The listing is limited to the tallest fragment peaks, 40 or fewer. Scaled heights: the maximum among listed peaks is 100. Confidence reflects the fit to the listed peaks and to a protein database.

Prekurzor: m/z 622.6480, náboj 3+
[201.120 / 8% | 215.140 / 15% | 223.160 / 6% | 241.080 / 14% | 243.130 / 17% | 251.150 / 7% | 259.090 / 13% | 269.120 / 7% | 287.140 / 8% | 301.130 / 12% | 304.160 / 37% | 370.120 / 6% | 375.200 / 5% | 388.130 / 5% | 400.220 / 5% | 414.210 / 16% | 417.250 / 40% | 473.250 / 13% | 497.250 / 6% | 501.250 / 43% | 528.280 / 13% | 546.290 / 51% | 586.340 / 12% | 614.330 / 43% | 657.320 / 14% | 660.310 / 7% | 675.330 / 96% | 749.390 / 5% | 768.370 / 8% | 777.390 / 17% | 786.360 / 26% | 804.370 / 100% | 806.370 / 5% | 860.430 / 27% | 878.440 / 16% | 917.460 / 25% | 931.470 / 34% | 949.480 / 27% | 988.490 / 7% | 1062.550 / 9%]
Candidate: SLYHIYTALEEEIER (confidence 99%)
Mods: none
Chemical formula: C84H128N20O28
Error: +0.8 ppm
Intensity explained: 87%
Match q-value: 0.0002
Protein match: Heme oxygenase 1 (Hmox1, P06762)
Cleavage: one end was not made by the enzyme
Residues the ladder does not order: S1-L2, Y3-H4, E14-R15
Ions assigned: 304.16 is y2 | 417.25 is y3 | 546.29 is y4 | 675.33 is y5 | 804.37 is y6 | 917.46 is y7 | 988.49 is y8 | 201.12 is b2 | 501.25 is b4 | 614.33 is b5 | 777.39 is b6 | 878.44 is b7 | 949.48 is b8 | 1062.55 is b9 | 287.14 is y2-NH3 | 400.22 is y3-NH3 | 528.28 is y4-H2O | 657.32 is y5-H2O | 786.36 is y6-H2O | 860.43 is b7-H2O | 931.47 is b8-H2O | 473.25 is a4 | 241.08 is internal-EE-H2O | 251.15 is internal-HI | 259.09 is internal-EE | 301.13 is internal-YH | 414.21 is internal-LYH

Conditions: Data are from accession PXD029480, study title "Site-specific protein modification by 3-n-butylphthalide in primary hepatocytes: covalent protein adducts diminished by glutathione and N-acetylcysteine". Sample origin: Rattus norvegicus. Enzymatic digestion was performed using trypsin. Instrument of acquisition: Q Exactive HF-X.